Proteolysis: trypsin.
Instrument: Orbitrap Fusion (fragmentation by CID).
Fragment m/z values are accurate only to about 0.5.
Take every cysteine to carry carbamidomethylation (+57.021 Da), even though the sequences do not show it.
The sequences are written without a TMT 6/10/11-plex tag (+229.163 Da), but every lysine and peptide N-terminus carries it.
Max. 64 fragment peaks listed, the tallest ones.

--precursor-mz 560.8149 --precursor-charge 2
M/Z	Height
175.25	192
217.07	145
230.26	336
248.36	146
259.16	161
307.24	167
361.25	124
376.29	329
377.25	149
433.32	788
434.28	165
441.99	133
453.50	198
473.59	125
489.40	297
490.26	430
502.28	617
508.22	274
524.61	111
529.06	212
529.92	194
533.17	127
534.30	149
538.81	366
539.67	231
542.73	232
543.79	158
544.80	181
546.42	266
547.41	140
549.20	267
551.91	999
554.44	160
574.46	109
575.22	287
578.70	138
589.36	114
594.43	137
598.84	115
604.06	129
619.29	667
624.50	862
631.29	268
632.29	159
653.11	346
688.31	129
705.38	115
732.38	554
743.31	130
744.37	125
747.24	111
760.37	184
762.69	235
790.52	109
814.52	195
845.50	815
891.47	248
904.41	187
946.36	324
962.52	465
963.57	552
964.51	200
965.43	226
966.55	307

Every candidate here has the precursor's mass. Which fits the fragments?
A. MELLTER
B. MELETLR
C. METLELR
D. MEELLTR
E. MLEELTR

D fits best.

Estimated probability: 99%
Peak assignments: y1 +R = 175.25, y4 +LLT = 502.28, y5 +E = 631.29, y6 +E = 760.37, b1 +M = 361.25, b2 +E = 490.26, b3 +E = 619.29, b4 +L = 732.38, b5 +L = 845.50, b6 +T = 946.36, y2-NH3 = 259.16, precursor-H2O++ = 551.91